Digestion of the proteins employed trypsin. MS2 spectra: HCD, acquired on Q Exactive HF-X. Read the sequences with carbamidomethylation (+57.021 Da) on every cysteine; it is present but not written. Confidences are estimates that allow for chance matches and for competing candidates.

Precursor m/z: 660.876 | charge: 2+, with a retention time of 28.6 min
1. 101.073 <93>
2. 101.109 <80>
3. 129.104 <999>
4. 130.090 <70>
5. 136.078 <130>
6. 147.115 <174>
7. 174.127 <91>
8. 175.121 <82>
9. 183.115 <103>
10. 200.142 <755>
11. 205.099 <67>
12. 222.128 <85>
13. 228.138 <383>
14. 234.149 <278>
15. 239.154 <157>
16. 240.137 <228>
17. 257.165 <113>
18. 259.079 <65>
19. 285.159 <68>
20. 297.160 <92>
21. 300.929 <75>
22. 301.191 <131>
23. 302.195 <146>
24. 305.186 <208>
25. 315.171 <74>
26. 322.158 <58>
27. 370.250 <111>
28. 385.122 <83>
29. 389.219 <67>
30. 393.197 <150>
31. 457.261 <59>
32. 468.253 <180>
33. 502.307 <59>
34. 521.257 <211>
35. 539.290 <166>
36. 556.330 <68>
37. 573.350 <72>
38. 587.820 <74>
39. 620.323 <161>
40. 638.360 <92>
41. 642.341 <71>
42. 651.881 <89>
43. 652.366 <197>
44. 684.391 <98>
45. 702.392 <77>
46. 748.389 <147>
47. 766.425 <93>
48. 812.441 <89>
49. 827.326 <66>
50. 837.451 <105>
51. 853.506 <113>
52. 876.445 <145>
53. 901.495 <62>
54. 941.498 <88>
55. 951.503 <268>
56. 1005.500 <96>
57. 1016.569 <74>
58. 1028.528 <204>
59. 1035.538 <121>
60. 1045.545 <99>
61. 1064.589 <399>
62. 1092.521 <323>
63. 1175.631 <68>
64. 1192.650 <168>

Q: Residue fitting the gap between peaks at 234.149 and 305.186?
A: With a residue mass of 71.037, alanine (A) matches the gap of 71.037.

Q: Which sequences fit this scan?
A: KQINAQVAYASK 0.99

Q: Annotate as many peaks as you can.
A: 101.07 is immonium Q, 101.11 is a1, 129.10 is y1-H2O, 130.09 is y1-NH3, 136.08 is immonium Y, 147.12 is y1, 234.15 is y2, 239.15 is b2-H2O, 240.14 is b2-NH3, 257.17 is b2, 305.19 is y3, 370.25 is b3, 468.25 is y4, 539.29 is y5, 587.82 is b11(2+), 638.36 is y6, 652.37 is precursor-NH3(2+), 766.43 is y7, 837.45 is y8, 853.51 is b8, 951.50 is y9, 1016.57 is b9, 1064.59 is y10, 1175.63 is y11-NH3, 1192.65 is y11
Likely interfering peptide: EM[+15.9949]GSAQEALNQK, 2+, precursor 661.32. Ions: 389.22 is y3, 502.31 is y4, 702.39 is y6, 1045.55 is y10